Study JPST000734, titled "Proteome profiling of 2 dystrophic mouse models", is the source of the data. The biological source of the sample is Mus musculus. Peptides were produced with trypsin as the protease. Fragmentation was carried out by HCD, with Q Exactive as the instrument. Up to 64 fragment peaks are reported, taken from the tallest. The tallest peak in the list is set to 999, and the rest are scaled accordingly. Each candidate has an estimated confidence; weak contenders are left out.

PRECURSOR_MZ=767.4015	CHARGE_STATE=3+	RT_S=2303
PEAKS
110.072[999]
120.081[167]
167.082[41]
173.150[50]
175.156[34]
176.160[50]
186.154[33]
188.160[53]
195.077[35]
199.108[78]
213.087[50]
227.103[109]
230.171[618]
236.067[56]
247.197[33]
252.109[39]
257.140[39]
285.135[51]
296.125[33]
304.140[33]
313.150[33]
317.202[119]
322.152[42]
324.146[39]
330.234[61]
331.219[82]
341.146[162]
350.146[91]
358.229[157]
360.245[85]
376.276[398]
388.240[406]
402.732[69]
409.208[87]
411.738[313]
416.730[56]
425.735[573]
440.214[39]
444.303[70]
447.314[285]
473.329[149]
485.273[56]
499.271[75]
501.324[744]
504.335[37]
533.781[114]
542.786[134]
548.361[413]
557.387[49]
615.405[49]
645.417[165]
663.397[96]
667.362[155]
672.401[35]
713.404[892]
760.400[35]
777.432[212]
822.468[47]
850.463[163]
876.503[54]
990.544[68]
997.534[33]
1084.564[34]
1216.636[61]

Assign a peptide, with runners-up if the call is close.
- (+229.16)-SALPDHFSPENVNDTAK(+229.16), probability 99%

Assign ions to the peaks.
110.072 Imm-H | 120.081 Imm-F | 199.108 int. PE-CO | 213.087 int. PD | 227.103 int. PE | 230.171 tag ion | 257.140 int. HF-CO | 285.135 int. HF | 317.202 b1 | 341.146 int. PEN | 350.146 int. PDH | 360.245 a2 | 376.276 y1 | 388.240 b2 | 416.730 b6-H2O²⁺ | 425.735 b6²⁺ | 440.214 int. PENV | 447.314 y2 | 473.329 a3 | 499.271 b7²⁺ | 501.324 b3 | 533.781 b8-H2O²⁺ | 542.786 b8²⁺ | 548.361 y3 | 713.404 b5 | 760.400 y5-NH3 | 777.432 y5 | 822.468 a6 | 850.463 b6 | 876.503 y6 | 990.544 y7 | 997.534 b7 | 1084.564 b8 | 1216.636 y9

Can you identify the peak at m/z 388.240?
The ion at m/z 388.240 is b2, corresponding to the first 2 residues (SA), charge 1+.

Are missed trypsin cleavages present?
There are none.

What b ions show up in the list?
b1, b2, b3, b5, b6, b7 and b8.

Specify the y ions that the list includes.
y1, y2, y3, y5, y6, y7 and y9.